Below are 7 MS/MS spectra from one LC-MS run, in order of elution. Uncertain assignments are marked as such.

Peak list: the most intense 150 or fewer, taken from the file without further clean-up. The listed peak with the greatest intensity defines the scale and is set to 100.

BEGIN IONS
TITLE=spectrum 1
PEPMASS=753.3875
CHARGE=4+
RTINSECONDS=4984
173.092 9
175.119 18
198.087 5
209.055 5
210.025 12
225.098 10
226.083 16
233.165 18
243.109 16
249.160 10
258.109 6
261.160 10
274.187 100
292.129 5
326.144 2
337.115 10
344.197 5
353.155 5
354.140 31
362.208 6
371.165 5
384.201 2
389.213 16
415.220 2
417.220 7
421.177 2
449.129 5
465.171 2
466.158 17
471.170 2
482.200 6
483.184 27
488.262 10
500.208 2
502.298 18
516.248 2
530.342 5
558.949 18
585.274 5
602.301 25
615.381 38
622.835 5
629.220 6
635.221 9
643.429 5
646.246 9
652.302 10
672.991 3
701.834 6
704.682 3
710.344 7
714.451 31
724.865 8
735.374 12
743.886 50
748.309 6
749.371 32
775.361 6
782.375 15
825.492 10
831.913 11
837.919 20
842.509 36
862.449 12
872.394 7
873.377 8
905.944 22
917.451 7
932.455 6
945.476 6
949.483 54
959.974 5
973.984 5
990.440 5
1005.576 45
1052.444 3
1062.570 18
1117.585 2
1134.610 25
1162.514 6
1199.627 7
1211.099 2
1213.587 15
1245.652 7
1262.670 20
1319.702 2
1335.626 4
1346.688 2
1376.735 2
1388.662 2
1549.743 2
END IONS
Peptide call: IFTLNHSMRPHNDVFHISIFNAAGNR at M+2
Est. probability: 99%
What each peak is: 175.12 y1, 233.17 a2, 243.11 internal AGN, 261.16 b2, 344.20 b3-18, 362.21 b3, 384.20 internal VFH, 417.22 y4, 488.26 y5, 558.95 y15^3, 585.27 y6-17, 602.30 y6, 724.87 b12^2, 749.37 y7, 782.38 b13^2, 831.91 b14^2, 837.92 y15^2, 862.45 y8, 932.46 y9-17, 945.48 b25^3, 949.48 y9, 973.98 b16^2, 1062.57 y10, 1199.63 y11, 1346.69 y12

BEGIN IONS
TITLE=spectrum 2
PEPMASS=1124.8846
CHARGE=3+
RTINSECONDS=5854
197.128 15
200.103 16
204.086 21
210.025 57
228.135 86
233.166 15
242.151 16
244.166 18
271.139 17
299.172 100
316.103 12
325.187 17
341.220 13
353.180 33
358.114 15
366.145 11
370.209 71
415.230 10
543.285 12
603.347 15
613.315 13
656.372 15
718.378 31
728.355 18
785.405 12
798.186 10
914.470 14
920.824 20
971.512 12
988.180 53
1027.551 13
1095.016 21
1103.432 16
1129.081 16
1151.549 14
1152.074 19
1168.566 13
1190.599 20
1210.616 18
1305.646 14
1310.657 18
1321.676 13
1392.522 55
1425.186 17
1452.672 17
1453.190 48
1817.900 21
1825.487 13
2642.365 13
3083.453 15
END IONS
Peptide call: VQAAVGPMTESLGEGQGQAAK(cam)DYIEELQGNPK
Est. probability: 70%
What each peak is: 200.10 internal QA, 228.14 b2, 242.15 internal LQ, 244.17 y2, 271.14 internal QAA, 299.17 b3, 325.19 internal AVGP, 353.18 b4-17, 370.21 b4, 415.23 y4, 543.29 y5, 656.37 y6, 785.41 y7, 914.47 y8, 1027.55 y9, 1095.02 y20^2, 1151.55 y21^2, 1190.60 y10, 1305.65 y11, 1452.67 y27^2, 1817.90 y16

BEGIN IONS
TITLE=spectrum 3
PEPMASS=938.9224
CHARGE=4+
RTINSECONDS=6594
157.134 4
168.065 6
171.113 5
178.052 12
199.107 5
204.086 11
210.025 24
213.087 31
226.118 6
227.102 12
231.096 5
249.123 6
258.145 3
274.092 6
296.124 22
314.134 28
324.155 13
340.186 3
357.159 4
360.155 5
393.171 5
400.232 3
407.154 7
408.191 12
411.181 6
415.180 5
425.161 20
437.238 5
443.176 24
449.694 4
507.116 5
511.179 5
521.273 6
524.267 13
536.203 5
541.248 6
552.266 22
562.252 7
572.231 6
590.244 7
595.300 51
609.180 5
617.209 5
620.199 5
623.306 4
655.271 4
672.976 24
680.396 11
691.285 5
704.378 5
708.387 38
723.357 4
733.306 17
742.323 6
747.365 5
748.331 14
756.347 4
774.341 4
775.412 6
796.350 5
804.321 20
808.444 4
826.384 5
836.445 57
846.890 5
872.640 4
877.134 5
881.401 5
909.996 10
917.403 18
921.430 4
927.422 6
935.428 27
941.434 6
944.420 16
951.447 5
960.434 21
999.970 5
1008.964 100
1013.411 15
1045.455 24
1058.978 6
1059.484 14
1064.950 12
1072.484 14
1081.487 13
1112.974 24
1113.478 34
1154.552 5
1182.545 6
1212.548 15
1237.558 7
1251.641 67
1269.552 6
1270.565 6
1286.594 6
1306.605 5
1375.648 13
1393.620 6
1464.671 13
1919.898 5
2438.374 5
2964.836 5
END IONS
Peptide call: not identified

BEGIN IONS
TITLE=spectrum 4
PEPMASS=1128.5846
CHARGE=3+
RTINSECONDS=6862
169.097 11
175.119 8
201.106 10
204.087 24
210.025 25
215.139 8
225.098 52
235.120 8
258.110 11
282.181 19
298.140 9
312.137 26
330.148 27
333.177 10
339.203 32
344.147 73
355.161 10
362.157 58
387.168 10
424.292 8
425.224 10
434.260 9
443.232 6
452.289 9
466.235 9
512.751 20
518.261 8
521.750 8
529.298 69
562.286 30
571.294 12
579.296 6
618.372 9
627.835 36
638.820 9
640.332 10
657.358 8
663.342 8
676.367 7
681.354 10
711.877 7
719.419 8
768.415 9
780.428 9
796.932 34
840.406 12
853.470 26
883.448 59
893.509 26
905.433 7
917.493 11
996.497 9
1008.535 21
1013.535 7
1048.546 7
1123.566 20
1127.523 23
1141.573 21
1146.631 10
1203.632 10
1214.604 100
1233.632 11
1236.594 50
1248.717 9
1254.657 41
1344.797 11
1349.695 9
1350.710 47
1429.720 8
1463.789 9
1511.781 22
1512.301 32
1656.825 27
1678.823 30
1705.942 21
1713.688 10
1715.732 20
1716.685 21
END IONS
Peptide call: SHHPPQGTVTVLPALGLPMTLPSFPEQPVGEK with a sodium ion in place of a proton (+21.982 Da) (unlocalised)
Est. probability: 90%
What each peak is: 169.10 internal PA, 215.14 internal TL, 225.10 b2, 235.12 internal HP, 282.18 internal LPA, 312.14 internal PMT-18, 330.15 internal PMT, 333.18 y3, 339.20 internal PALG, 344.15 b3-18, 362.16 b3, 443.23 internal LPMT, 452.29 internal PALGL, 512.75 b10-18^2, 521.75 b10^2, 529.30 y5, 562.29 b11-18^2, 571.29 b11^2, 627.84 b12^2, 640.33 y6-17, 657.36 y6, 676.37 b13^2, 711.88 b14^2, 768.42 b15^2, 796.93 b16^2, 853.47 b17^2, 905.43 y8, 1123.57 b11-18, 1141.57 b11, 1236.59 y11, 1254.66 b12, 1350.71 y26^2, 1511.78 y29^2, 1678.82 y15, 1705.94 b17

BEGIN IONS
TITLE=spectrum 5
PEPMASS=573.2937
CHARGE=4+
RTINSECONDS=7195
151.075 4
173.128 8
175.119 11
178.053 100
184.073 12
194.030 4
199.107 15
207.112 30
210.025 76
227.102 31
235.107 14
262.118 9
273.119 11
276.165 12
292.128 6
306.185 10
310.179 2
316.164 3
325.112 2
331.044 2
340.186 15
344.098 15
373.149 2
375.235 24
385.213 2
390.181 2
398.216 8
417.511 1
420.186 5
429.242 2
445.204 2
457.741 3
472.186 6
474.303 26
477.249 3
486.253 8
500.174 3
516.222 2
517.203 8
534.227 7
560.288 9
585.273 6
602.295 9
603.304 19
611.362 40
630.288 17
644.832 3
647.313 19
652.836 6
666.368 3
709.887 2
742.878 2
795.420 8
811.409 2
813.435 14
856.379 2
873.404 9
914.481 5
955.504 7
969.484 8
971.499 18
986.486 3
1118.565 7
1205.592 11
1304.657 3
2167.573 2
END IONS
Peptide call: SGQFNLPEIVSFGTW(ox)HVVTR
Est. probability: 75%
What each peak is: 175.12 y1, 199.11 internal PE-28, 207.11 internal SF-28, 227.10 internal PE, 235.11 internal SF, 262.12 internal FN, 273.12 b3, 276.17 y2, 292.13 internal SFG, 306.19 y5^2, 340.19 internal LPE, 375.24 y3, 398.22 y6-18^2, 420.19 b4, 457.74 y7^2, 474.30 y4, 477.25 y8-18^2, 486.25 y8^2, 516.22 b5-18, 517.20 b5-17, 534.23 b5, 603.30 y10^2, 611.36 y5, 630.29 b6-17, 647.31 b6, 652.84 y11^2, 795.42 y6-18, 813.44 y6, 856.38 b8-17, 873.40 b8, 914.48 y7, 971.50 y8, 986.49 b9, 1118.57 y9, 1205.59 y10, 1304.66 y11

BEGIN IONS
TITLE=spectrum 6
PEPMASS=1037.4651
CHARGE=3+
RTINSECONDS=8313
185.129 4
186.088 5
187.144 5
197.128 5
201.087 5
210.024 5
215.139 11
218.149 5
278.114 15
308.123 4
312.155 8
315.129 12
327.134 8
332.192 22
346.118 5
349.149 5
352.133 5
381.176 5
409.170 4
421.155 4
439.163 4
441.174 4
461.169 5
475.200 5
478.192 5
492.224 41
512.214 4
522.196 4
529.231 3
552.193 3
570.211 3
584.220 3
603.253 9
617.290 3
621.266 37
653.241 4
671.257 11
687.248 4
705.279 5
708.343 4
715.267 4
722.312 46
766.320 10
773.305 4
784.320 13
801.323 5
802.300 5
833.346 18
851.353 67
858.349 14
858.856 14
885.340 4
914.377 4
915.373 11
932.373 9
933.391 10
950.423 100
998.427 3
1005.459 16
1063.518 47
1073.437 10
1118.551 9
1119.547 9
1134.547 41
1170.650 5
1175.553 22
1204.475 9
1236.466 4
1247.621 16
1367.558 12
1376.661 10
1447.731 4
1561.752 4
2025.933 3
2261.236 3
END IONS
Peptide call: ITSGYMMMTGM(ox)YYNAELAIVETEC(cam)NAK at M+3
Est. probability: 95%
What each peak is: 185.13 internal LA, 186.09 internal NA, 187.14 a2, 197.13 b2-18, 201.09 internal AE, 215.14 b2, 218.15 y2, 278.11 internal YN, 308.12 internal SGY, 315.13 internal NAE, 327.13 internal YY, 332.19 y3, 346.12 internal C(cam)NA, 349.15 internal YNA, 352.13 internal GYM, 409.17 internal TSGY, 421.16 internal MMTG, 439.16 internal SGYM, 441.17 internal YYN, 475.20 y4-17, 478.19 internal YNAE, 492.22 y4, 512.21 internal YYNA, 603.25 y5-18, 621.27 y5, 705.28 y6-17, 722.31 y6, 766.32 b7-18, 833.35 y7-18, 851.35 y7, 915.37 b8, 933.39 y8-17, 950.42 y8, 998.43 b9-18, 1063.52 y9, 1073.44 b10, 1134.55 y10, 1247.62 y11, 1376.66 y12, 1561.75 y14

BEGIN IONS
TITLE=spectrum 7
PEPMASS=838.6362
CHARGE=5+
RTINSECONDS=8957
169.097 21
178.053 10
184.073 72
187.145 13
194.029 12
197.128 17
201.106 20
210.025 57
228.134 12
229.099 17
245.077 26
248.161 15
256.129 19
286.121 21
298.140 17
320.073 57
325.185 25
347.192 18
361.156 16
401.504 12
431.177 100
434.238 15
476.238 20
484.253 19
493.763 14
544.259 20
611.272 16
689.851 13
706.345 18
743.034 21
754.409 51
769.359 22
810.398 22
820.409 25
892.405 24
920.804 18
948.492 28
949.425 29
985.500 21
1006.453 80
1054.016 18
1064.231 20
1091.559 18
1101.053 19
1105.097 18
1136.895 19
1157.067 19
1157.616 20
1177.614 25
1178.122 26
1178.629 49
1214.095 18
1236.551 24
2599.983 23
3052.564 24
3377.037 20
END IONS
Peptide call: KEHITQTFPNINDLVKQSIFISVSVLTEGGGEMVEAEK at M+1
Est. probability: 80%
What each peak is: 325.19 internal PNI, 347.19 y3, 476.24 y4, 484.25 b8-18^2, 706.35 y6, 892.41 y8, 949.43 y9, 985.50 b8, 1006.45 y10, 1091.56 y21^2, 1177.61 b20^2, 1178.12 b20^2 M+1, 1178.63 b20^2 M+2, 1236.55 y12

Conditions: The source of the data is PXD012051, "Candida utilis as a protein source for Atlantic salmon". Sample source (organism): Salmo salar. Conditions of this sample: material: blood plasma. Peptides were produced with trypsin as the protease. The instrument used was Q Exactive.